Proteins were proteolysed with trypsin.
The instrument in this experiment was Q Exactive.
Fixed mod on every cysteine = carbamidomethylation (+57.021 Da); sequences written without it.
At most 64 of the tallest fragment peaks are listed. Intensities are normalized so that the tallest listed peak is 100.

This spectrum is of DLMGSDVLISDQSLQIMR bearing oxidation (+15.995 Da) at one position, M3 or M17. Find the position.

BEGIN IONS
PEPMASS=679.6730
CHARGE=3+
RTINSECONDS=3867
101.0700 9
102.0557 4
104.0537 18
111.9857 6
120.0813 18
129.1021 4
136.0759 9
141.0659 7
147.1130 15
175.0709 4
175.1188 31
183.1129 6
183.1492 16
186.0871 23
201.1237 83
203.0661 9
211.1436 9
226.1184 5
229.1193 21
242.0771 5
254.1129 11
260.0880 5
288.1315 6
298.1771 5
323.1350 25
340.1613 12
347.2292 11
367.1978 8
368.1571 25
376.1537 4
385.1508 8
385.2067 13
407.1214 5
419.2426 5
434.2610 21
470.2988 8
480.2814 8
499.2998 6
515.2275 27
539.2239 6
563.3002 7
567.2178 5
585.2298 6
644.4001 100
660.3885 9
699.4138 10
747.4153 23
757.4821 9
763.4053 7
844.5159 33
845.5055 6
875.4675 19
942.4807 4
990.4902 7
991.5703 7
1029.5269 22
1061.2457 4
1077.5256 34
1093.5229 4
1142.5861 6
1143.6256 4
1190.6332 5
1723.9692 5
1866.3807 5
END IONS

Position of the modification: M3. Written out: DLM[+15.9949]GSDVLISDQSLQIMR. Placement on M3 fits y6 at 747.4153, y7 at 875.4675 and y9 at 1077.5256; placement on M17 does not.

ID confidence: 0.99
Fragment annotation: 101.0700 is imm. Q | 104.0537 is imm. M | 175.1188 is y1 | 201.1237 is a2 | 229.1193 is b2 | 242.0771 is int GSD-H2O | 260.0880 is int GSD | 376.1537 is b3 | 407.1214 is int M[+15.9949]GSD | 419.2426 is y3 | 660.3885 is y5 | 747.4153 is y6 | 875.4675 is y7 | 990.4902 is y8 | 1077.5256 is y9 | 1190.6332 is y10